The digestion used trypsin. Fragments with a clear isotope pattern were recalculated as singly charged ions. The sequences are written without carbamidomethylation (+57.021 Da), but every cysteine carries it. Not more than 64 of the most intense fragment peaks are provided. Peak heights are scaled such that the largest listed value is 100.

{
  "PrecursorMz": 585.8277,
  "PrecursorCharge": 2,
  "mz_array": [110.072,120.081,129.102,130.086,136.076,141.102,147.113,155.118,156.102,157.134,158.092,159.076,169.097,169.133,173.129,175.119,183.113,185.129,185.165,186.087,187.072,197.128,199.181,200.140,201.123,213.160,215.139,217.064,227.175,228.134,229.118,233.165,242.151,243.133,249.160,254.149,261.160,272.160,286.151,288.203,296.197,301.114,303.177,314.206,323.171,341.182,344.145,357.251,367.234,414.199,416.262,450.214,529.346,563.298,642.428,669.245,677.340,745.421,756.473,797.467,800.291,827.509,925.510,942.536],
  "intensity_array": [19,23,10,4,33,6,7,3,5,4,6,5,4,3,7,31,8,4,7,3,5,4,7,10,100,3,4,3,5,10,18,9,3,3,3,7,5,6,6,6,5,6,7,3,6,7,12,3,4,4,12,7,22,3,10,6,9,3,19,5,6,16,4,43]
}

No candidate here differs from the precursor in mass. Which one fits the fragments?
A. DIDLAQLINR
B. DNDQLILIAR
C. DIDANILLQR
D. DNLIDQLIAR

C, sequence DIDANILLQR.

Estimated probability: 99%
Peak assignments: y1-NH3 158.092, internal DA-CO 159.076, y1 175.119, internal AN 186.087, internal DA 187.072, internal IL-CO 199.181, internal NI-CO 200.140, a2 201.123, internal IL 227.175, internal NI 228.134, b2 229.118, internal LQ 242.151, y2-NH3 286.151, internal DAN 301.114, y2 303.177, b3 344.145, internal IDAN 414.199, y3 416.262, y4 529.346, y5 642.428, y6 756.473, y7 827.509, y8-NH3 925.510, y8 942.536